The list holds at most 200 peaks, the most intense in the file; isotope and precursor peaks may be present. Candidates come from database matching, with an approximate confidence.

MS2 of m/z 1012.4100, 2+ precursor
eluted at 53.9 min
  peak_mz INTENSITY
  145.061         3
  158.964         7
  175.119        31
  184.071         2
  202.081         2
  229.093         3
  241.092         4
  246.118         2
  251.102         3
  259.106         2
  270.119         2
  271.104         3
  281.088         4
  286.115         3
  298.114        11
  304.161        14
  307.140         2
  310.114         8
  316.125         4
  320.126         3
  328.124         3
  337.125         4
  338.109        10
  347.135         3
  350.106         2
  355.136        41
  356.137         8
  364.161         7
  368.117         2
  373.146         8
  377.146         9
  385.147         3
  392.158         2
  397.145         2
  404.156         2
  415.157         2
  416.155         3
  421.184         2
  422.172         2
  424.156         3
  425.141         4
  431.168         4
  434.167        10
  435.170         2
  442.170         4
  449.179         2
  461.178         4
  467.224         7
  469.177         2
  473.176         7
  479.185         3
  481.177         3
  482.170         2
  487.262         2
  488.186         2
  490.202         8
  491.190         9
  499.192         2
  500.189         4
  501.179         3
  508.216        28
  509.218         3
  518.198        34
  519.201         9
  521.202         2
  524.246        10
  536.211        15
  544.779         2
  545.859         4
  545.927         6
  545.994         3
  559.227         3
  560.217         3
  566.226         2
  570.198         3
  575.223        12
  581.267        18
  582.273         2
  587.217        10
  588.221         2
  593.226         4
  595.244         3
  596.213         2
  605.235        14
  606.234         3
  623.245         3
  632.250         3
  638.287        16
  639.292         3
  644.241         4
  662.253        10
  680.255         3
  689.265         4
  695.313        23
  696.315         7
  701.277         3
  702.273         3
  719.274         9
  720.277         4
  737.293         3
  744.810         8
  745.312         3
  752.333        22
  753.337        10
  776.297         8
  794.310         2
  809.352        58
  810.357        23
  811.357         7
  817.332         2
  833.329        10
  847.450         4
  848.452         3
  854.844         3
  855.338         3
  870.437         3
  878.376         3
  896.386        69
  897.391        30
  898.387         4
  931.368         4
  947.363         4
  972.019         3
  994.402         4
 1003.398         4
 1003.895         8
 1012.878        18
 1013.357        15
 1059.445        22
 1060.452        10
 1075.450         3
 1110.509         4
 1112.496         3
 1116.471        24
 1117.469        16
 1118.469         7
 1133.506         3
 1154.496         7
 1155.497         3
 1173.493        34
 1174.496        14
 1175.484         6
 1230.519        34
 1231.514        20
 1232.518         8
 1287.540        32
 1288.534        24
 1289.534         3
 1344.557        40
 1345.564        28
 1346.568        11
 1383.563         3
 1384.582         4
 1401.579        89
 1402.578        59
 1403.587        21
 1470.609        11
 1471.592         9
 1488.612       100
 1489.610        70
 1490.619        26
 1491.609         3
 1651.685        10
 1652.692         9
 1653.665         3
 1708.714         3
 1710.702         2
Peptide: SGGGGGYSGGGGGGYSGGGGGGYER
Estimated confidence: 99%
Lower-ranked matches: none in contention
Modified residues: none
Molecular formula: C81H114N28O34
Theoretical neutral mass: 2022.8052 Da
Matched intensity: 80%
Bond coverage: 23 of 24
Protein: Glycine-rich RNA-binding protein 8 (RBG8, Q03251)
Residues: 103-127
Neutral mass: 2022.805 Da
Fragment ions: 175.119 is y1, 304.161 is y2, 467.224 is y3, 524.246 is y4, 581.267 is y5, 638.287 is y6, 695.313 is y7, 752.333 is y8, 809.352 is y9, 896.386 is y10, 1059.445 is y11, 1116.471 is y12, 1173.493 is y13, 1230.519 is y14, 1287.540 is y15, 1344.557 is y16, 1401.579 is y17, 1488.612 is y18, 744.810 is y18(2+), 1651.685 is y19, 1708.714 is y20, 854.844 is y20(2+), 145.061 is b2, 202.081 is b3, 259.106 is b4, 316.125 is b5, 373.146 is b6, 536.211 is b7, 623.245 is b8, 680.255 is b9, 737.293 is b10, 794.310 is b11, 878.376 is y10-H2O, 1383.563 is y17-H2O, 1470.609 is y18-H2O, 1471.592 is y18-NH3, 817.332 is y19-H2O(2+), 931.368 is y23-H2O(2+), 184.071 is b3-H2O, 241.092 is b4-H2O, 298.114 is b5-H2O, 355.136 is b6-H2O, 518.198 is b7-H2O, 605.235 is b8-H2O, 662.253 is b9-H2O, 719.274 is b10-H2O, 776.297 is b11-H2O, 833.329 is b12-H2O, 947.363 is b14-H2O, 508.216 is a7, 595.244 is a8, 1003.398 is prec-H2O(2+), 1003.895 is prec-NH3(2+), 229.093 is int GGGG, 251.102 is int YS, 356.137 is b6-H2O M+1, 509.218 is a7 M+1, 519.201 is b7-H2O M+1, 582.273 is y5 M+1, 606.234 is b8-H2O M+1, 639.292 is y6 M+1, 696.315 is y7 M+1, 720.277 is b10-H2O M+1, 745.312 is y18(2+) M+1, 753.337 is y8 M+1, 810.357 is y9 M+1, 811.357 is y9 M+2, 855.338 is y20(2+) M+1, 897.391 is y10 M+1, 898.387 is y10 M+2, 1060.452 is y11 M+1, 1117.469 is y12 M+1, 1118.469 is y12 M+2, 1174.496 is y13 M+1, 1231.514 is y14 M+1, 1232.518 is y14 M+2, 1288.534 is y15 M+1, 1289.534 is y15 M+2, 1345.564 is y16 M+1, 1346.568 is y16 M+2, 1402.578 is y17 M+1, 1403.587 is y17 M+2, 1489.610 is y18 M+1, 1490.619 is y18 M+2, 1652.692 is y19 M+1

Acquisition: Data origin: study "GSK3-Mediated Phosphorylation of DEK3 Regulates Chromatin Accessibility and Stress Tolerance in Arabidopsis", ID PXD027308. This one is from Arabidopsis thaliana. Sample conditions: material: seedling nuclei; time: 10 days old; genotype: DEK3 T313D-GFP (phospho-mimic); treatment: GFP immunoprecipitation; extract: anti-GFP pull-down of cross-linked nuclear extract. The digesting enzyme was trypsin. The fragmentation method was HCD, and the measurements were made on Q Exactive.